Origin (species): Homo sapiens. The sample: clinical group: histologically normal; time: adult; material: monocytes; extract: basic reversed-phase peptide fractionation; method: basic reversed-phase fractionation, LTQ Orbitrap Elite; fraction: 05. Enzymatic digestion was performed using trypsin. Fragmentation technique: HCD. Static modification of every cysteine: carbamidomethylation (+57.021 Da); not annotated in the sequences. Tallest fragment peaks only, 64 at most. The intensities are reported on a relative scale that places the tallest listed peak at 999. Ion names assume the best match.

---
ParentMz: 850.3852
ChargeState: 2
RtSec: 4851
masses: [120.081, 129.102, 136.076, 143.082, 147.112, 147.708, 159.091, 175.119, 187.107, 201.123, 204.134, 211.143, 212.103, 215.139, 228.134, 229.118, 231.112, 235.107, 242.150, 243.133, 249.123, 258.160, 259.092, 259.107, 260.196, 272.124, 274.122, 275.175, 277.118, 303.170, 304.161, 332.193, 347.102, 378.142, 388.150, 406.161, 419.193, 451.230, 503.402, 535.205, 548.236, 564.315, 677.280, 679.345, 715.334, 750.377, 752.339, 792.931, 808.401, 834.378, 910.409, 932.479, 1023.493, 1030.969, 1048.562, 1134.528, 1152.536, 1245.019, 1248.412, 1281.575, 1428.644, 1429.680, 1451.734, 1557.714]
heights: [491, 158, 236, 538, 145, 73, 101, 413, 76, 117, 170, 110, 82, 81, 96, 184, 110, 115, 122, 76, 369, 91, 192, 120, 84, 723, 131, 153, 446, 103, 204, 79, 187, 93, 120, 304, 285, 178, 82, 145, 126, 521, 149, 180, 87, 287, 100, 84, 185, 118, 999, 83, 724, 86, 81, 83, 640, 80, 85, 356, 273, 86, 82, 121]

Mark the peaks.
175.119 [y1] | 304.161 [y2] | 451.230 [y3] | 564.315 [y4] | 679.345 [y5] | 750.377 [y6] | 910.409 [y7] | 1023.493 [y8] | 1152.536 [y9] | 1281.575 [y10] | 1428.644 [y11] | 143.082 [b1] | 272.124 [b2] | 419.193 [b3] | 548.236 [b4] | 677.280 [b5] | 1134.528 [y9-H2O] | 201.123 [DL-CO internal] | 215.139 [EL-CO internal] | 229.118 [DL internal] | 243.133 [EL internal] | 249.123 [EF-CO internal] | 259.092 [EE internal] | 259.107 [EF-H2O internal] | 274.122 [LC internal] | 277.118 [EF internal] | 347.102 [CAD internal] | 388.150 [EFE-H2O internal] | 406.161 [EFE internal] | 535.205 [EFEE internal] | 120.081 [immonium F]

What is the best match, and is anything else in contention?
[Carbamyl]-VEFEELCADLFER [confident]

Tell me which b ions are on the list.
b1, b2, b3, b4 and b5.

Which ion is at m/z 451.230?
That peak, m/z 451.230, is y3: the last 3 residues (FER), charge 1+.

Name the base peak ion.
mz=910.409; ion=y7; description=the last 7 residues (CADLFER), charge 1+